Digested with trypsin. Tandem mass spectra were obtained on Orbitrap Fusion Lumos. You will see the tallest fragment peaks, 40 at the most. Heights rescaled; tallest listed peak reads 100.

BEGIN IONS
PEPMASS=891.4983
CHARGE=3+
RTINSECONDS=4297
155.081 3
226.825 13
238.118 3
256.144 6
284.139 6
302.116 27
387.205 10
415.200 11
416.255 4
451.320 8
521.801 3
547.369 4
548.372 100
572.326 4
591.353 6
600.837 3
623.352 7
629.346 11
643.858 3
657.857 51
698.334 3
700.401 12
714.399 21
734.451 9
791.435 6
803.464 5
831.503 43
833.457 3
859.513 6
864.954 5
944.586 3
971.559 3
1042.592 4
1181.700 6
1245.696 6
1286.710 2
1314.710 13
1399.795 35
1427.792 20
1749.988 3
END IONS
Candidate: [TMTpro]-RAEAAPAATGGGIPGM[Oxidation]LPWPK[TMTpro] [confident]
Formula: C108[13C]14H196N28[15N]4O32S; Calculated monoisotopic mass: 2671.4765 Da
Annotated peaks: 451.320 [y1] | 548.372 [y2] | 734.451 [y3] | 831.503 [y4] | 416.255 [y4^2] | 944.586 [y5] | 1245.696 [y8] | 623.352 [y8^2] | 803.464 [b5] | 971.559 [b7] | 1042.592 [b8] | 521.801 [b8^2] | 572.326 [b9^2] | 600.837 [b10^2] | 629.346 [b11^2] | 1314.710 [b12] | 657.857 [b12^2] | 1427.792 [b13] | 714.399 [b13^2] | 791.435 [b15^2] | 864.954 [b16^2] | 1181.700 [y8-CH4SO] | 591.353 [y8-CH4SO^2] | 1286.710 [a12] | 1399.795 [a13] | 155.081 [int PG] | 256.144 [int PW-CO] | 284.139 [int PW] | 302.116 [int PGM[Oxidation]] | 415.200 [int IPGM[Oxidation]] | 698.334 [int PGM[Oxidation]LPW]